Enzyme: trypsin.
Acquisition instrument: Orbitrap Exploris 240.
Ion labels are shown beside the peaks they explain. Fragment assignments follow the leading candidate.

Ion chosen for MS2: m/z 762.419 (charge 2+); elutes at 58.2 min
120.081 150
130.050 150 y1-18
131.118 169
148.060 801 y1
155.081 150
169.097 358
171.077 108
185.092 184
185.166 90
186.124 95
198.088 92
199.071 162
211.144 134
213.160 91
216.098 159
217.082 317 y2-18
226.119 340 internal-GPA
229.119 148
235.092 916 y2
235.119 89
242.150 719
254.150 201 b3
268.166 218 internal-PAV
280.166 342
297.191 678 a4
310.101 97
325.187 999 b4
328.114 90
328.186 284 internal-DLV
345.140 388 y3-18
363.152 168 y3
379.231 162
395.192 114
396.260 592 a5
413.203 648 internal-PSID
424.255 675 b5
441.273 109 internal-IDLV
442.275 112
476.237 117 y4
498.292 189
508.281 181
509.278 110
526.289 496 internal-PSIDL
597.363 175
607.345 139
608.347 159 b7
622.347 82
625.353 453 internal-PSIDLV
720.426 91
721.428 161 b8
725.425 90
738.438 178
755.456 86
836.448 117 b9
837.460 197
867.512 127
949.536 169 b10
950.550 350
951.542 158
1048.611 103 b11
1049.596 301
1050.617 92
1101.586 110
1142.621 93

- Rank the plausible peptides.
  VGPAVPSIDLVLQSE
Conf.: 99%

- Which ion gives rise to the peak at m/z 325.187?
  The ion observed at m/z 325.187 is b4. It represents the first 4 residues (VGPA), charge 1+.

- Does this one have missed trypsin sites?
  None.

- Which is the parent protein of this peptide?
  Basic 7S globulin-like (OLEA9_A000462, A0A8S0VLB5), residues 344 to 358.

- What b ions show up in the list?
  b3, b4, b5, b7, b8, b9, b10 and b11.